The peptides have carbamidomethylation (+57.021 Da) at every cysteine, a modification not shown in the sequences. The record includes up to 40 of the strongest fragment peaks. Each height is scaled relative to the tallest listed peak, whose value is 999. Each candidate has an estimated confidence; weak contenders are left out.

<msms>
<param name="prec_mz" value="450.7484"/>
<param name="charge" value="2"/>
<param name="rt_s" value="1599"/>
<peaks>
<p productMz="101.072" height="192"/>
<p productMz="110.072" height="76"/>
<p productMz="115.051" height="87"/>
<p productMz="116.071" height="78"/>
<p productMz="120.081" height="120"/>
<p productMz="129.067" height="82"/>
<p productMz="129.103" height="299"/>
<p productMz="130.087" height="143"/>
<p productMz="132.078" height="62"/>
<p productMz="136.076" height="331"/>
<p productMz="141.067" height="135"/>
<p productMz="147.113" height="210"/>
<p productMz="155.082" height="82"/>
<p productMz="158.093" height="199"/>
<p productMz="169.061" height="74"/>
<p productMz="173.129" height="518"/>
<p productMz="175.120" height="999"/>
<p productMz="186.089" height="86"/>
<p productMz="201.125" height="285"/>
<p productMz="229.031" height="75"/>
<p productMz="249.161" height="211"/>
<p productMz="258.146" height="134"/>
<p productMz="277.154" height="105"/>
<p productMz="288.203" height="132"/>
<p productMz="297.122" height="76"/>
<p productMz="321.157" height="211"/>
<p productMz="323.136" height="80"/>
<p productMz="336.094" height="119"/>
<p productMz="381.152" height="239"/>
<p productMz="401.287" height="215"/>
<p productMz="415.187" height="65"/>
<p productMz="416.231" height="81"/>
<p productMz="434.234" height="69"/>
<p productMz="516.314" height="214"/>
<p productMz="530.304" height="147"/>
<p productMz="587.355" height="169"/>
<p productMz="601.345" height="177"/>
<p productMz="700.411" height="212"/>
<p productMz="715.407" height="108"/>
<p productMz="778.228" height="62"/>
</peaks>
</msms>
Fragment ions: 175.12 (y1 +R), 288.20 (y2 +I), 401.29 (y3 +I), 516.31 (y4 +D), 587.36 (y5 +A), 715.41 (y6 +Q), 186.09 (b2 +AN), 169.06 (b2-NH3), 297.12 (b3-NH3), 158.09 (a2), 101.07 (immonium Q)
First choice: ANQADIIR
Chance of being right: 99%
PTMs: none | Formula: C37H65N13O13 | Monoisotopic mass: 899.4825 Da | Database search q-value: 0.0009 | Source protein: Ankyrin (Ank, Q24241) | Precursor neutral mass: 899.482 Da

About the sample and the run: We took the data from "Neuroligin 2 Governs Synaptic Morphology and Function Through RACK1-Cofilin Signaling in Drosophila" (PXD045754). The sample derives from Drosophila melanogaster. Sample details: extract: affinity pull-down. Protease: trypsin. For these measurements the instrument was Q Exactive and fragmentation was done by HCD.